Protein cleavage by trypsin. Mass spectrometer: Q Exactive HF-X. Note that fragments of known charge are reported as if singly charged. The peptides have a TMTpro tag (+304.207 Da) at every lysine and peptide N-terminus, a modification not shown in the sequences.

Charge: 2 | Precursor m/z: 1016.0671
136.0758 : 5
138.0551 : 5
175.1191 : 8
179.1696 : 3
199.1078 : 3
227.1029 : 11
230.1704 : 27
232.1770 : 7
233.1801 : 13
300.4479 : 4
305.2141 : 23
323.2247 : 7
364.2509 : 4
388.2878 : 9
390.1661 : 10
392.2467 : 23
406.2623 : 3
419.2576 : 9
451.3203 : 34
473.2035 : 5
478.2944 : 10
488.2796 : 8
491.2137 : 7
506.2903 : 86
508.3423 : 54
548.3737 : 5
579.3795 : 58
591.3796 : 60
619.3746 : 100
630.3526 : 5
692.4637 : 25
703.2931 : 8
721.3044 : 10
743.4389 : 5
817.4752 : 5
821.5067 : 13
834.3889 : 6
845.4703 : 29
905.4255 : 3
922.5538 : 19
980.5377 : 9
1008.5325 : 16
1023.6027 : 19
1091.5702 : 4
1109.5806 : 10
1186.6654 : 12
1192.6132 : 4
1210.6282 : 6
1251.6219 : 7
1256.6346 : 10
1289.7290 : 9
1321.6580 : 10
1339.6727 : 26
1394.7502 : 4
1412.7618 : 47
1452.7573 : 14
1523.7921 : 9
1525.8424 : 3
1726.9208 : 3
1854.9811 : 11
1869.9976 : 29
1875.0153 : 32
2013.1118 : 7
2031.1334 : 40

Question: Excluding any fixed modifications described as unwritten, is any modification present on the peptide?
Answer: Nope.

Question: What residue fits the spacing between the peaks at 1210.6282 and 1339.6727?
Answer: A residue mass of 129.0426, that of glutamate (E), matches the observed gap of 129.0445.

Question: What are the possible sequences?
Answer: SNLPEYTTEIAGK (almost certain, 99%)

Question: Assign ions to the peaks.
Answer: 451.32 -> y_1, 508.34 -> y_2, 579.38 -> y_3, 692.46 -> y_4, 821.51 -> y_5, 922.55 -> y_6, 1023.60 -> y_7, 1186.67 -> y_8, 1412.76 -> y_10, 1525.84 -> y_11, 392.25 -> b_1, 506.29 -> b_2, 619.37 -> b_3, 845.47 -> b_5, 1008.53 -> b_6, 1109.58 -> b_7, 1210.63 -> b_8, 1339.67 -> b_9, 1452.76 -> b_10, 1523.79 -> b_11, 1394.75 -> y_10-18, 488.28 -> b_2-18, 1091.57 -> b_7-18, 1192.61 -> b_8-18, 1321.66 -> b_9-18, 364.25 -> a_1, 478.29 -> a_2, 591.38 -> a_3, 817.48 -> a_5, 980.54 -> a_6, 2031.13 -> precursor, 199.11 -> internal-PE-28, 227.10 -> internal-PE, 390.17 -> internal-PEY, 491.21 -> internal-PEYT, 721.30 -> internal-PEYTTE, 136.08 -> imm. Y, 305.21 -> tag ion

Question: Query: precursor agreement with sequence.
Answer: Compared with the calculated m/z (1016.0663), the error amounts to +0.8 ppm.